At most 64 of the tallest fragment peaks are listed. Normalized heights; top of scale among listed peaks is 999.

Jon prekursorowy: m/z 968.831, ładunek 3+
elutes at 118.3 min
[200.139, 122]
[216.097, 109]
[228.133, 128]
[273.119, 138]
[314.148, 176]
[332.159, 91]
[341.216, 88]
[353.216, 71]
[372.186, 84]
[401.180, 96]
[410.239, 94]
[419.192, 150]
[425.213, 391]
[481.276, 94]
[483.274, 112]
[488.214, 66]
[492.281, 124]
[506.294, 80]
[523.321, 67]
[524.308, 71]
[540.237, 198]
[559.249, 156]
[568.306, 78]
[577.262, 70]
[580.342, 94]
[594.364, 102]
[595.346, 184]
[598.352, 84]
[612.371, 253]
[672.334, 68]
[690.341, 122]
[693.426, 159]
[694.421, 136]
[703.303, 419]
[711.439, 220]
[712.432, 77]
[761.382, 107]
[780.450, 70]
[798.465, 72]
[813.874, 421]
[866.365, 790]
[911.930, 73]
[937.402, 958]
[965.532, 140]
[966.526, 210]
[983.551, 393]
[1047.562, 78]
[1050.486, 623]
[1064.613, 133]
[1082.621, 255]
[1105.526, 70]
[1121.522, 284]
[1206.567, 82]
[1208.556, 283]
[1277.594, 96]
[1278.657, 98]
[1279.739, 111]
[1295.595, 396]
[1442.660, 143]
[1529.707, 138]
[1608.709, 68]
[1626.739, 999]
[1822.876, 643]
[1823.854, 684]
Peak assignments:
- y3 +SYR, 425.213
- y4 +D, 540.237
- y5 +Y, 703.303
- y6 +Y, 866.365
- y7 +A, 937.402
- y8 +L, 1050.486
- y9 +A, 1121.522
- y10 +S, 1208.556
- y11 +S, 1295.595
- y12 +F, 1442.660
- y14 +PS, 1626.739
- y14^2, 813.874
- y16 +PV, 1822.876
- y16^2, 911.930
- b2 +QV, 228.133
- b3 +I, 341.216
- b6 +SLA, 612.371
- b7 +V, 711.439
- b8 +S, 798.465
- b10 +QG, 983.551
- b11 +V, 1082.621
- b4-18, 410.239
- b5-18, 523.321
- b5-17, 524.308
- b6-18, 594.364
- b6-17, 595.346
- b7-18, 693.426
- b7-17, 694.421
- b8-18, 780.450
- b10-18, 965.532
- b10-17, 966.526
- b11-18, 1064.613
- a2, 200.139
- int. SQ, 216.097
- int. SQG, 273.119
- int. PSF-18, 314.148
- int. PSF, 332.159
- int. GVPV, 353.216
- int. VSQG, 372.186
- int. PSFS, 419.192
- int. PSFSSA, 577.262
First choice: QVISLAVSQGVPVPSFSSALAYYDSYR [0.99]
Chemical formula: C133H202N32O41; Matched intensity: 79%; Cleavages seen: 18 of 26; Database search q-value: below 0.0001; Order not shown by the fragments: Q1-V2, S4-A6, Q9-G10, P12-V13, P14-S15, S25-R27

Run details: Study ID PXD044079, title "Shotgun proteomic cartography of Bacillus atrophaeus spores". Organism(s): Bacillus atrophaeus ATCC 9372. Sample conditions: strain: ATCC 9372; material: spores; extract: SDS-PAGE single band, trypsin digest. The enzyme used for digestion was trypsin. The instrument in this experiment was Q Exactive HF.